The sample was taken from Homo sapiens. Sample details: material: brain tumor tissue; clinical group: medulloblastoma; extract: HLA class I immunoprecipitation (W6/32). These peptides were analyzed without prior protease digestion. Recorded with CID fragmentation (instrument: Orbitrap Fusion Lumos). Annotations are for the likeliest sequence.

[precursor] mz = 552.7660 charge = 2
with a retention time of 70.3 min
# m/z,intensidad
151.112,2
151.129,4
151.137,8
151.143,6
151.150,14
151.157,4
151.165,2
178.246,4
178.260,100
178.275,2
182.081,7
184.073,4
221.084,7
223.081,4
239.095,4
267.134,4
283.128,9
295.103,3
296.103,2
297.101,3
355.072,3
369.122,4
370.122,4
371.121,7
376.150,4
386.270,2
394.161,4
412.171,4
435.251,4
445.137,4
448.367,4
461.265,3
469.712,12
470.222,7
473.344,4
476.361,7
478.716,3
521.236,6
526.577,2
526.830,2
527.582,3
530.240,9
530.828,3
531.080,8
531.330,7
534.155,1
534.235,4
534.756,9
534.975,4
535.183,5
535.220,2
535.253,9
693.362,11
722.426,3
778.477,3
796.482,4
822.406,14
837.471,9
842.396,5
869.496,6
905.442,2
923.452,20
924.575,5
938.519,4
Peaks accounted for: 182.081 y1; 283.128 y2; 412.171 y3; 693.362 b6; 822.406 b7; 923.452 b8; 394.161 y3-H2O; 842.396 y7-H2O; 905.442 b8-H2O
Leading candidate: FPFTTVETY
Estimated probability: 90%
Mods: none
Intensity explained: 17%
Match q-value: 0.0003
From protein: Adipocyte enhancer-binding protein 1 (AEBP1, Q8IUX7)
Position in protein: 1143-1151
Species: Homo sapiens
Neutral mass: 1103.517 Da
Order not fixed by the main ion series: F1-V6